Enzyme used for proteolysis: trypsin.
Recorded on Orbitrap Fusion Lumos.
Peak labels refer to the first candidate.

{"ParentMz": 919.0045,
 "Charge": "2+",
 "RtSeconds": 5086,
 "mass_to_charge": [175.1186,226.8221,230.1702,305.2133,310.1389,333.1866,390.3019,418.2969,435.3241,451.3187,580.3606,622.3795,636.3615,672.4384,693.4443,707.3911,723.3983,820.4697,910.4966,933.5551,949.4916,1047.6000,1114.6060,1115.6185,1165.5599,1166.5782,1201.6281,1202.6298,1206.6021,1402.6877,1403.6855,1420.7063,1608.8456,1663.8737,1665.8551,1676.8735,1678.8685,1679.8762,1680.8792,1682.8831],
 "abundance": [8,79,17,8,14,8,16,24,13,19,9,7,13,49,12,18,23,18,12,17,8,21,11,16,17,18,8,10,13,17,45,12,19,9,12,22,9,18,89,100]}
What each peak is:
y(1)+ 175.1186
y(3)+ 333.1866
y(6)+ 672.4384
y(10)+ 1114.6060
y(11)+ 1201.6281
b(1)+ 418.2969
b(2)+ 636.3615
b(3)+ 723.3983
b(5)+ 949.4916
b(7)+ 1165.5599
y(12)-NH3+ 1402.6877
a(1)+ 390.3019
p-NH3++ 910.4966
tag ion 305.2133
y(11)+ isotope 1202.6298
First choice: (+304.21)-IW(+31.99)SPETDLLLASR, probability 90%
PTMs: a TMTpro tag on the N-terminus and dioxidation on W2; Backbone bonds with an ion: 7 of 12; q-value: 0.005